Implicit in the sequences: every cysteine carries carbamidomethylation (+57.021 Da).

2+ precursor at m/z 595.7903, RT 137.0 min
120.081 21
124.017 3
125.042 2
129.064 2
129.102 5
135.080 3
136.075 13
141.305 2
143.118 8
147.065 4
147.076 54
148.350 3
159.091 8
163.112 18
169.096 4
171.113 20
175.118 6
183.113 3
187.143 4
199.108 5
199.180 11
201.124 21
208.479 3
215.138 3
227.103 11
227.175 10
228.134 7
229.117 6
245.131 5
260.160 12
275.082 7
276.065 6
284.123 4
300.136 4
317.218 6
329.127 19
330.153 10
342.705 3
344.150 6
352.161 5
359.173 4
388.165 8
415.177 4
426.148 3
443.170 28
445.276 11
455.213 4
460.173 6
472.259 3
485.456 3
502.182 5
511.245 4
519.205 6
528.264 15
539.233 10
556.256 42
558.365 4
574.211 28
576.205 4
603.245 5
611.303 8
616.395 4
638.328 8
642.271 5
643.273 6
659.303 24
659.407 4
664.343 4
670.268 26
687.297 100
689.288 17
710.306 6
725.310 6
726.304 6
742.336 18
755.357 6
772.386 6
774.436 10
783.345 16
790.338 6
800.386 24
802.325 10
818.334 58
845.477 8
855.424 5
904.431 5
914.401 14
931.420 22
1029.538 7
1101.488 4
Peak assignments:
mz,ion
129.06,y2-18
147.08,y2
260.16,y3
300.14,b3
329.13,PAC internal
359.17,NIM internal
388.17,CNI internal
443.17,PACN internal
460.17,b4
472.26,NIML internal
519.21,CNIM internal
556.26,PACNI internal
574.21,b5
659.30,a6
670.27,b6-17
687.30,b6
790.34,a7
818.33,b7
914.40,b8-17
931.42,b8
Sequences that fit:
1. MPACNIMLLGA, very strong
Mods: only the fixed ones
Calculated monoisotopic mass: 1189.5658 Da
Bond coverage: 7 of 10
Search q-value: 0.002
Neutral mass: 1189.566 Da
Peptide ends: one end was not made by the enzyme
Order not fixed by the main ion series: M1-A3, G10-A11

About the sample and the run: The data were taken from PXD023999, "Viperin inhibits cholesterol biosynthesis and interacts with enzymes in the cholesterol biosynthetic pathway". The sample is from Homo sapiens. Conditions of this sample: strain: HEK293T; material: cells; genotype: 3x-FLAG-viperin overexpression; treatment: anti-FLAG pull-down; extract: anti-FLAG immunoprecipitation. The proteins had been digested by trypsin. The mass spectrometer used was Orbitrap Fusion, with HCD as the fragmentation method.